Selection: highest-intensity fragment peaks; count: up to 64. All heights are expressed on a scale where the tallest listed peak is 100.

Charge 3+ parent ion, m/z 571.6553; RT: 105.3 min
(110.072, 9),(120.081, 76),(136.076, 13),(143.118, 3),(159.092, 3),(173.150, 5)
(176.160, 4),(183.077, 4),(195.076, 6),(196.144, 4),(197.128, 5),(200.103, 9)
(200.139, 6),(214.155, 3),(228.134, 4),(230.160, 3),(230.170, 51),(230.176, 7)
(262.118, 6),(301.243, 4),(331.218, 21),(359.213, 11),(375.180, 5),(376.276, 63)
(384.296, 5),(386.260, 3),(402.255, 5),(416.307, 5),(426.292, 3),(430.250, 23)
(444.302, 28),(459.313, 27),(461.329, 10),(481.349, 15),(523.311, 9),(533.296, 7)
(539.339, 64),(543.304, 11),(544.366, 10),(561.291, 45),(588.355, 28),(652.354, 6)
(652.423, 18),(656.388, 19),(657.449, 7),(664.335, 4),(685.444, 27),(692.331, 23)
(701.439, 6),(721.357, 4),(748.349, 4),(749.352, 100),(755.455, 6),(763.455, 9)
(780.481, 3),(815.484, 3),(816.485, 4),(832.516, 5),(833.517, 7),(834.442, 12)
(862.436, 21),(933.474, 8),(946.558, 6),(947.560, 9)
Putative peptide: [TMT6plex]-EAMMGLAQLYK[TMT6plex] (0.50); [TMT6plex]-EAMMGLAQIYK[TMT6plex] (0.50)
The I/L forms fit the peaks equally well.
Measured neutral mass: 1711.944 Da
Identified fragments (top candidate):
mz,ion
749.352,b5
539.339,y2
376.276,y1
230.170,intact tag
561.291,b3
430.250,b2
692.331,b4
862.436,b6
331.218,a1
652.423,y3
136.076,Y immonium
834.442,a6
359.213,b1
200.103,AQ internal
763.455,y4-NH3
933.474,b7
533.296,a3
402.255,a2
664.335,a4
721.357,a5
780.481,y4

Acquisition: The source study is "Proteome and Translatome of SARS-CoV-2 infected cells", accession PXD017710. Species: Homo sapiens. The digest was prepared with trypsin. These are HCD spectra acquired on Q Exactive HF.